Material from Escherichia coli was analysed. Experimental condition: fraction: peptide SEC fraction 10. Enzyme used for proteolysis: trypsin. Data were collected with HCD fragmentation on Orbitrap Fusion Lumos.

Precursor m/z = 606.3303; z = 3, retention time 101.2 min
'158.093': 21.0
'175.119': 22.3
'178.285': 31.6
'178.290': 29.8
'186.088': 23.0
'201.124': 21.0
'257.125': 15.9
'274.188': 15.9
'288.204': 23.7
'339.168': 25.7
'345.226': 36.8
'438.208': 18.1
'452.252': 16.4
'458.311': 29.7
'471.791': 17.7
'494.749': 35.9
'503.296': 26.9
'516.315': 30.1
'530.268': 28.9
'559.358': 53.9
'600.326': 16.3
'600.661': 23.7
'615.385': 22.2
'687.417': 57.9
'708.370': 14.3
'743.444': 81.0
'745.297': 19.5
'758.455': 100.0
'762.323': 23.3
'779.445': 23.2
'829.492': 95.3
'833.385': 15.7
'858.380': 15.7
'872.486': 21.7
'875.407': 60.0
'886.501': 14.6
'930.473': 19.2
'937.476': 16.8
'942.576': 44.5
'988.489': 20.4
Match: NAADWFGILAAQTLAVR 0.99
Chemical formula: C83H129N23O23
Bonds covered: 12 of 16
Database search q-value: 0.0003
Protein match: Putative transposase InsL for insertion sequence element IS186A (insL1, P0CF91)
Protein's organism: Escherichia coli
Order taken from the database: N1-A2, D4-G7
Annotated peaks:
y7: 758.455
y8: 829.492
b8: 875.407
y6: 687.417
y5: 559.358
y9: 942.576
y3: 345.226
y4: 458.311
precursor-18^3+ isotope: 600.661
b7: 762.323
b2: 186.088
y1: 175.119
a2: 158.093
b9: 988.489
b7-17: 745.297
y9^2+: 471.791
precursor-18^3+: 600.326
b3: 257.125
y2: 274.188
b8-17: 858.380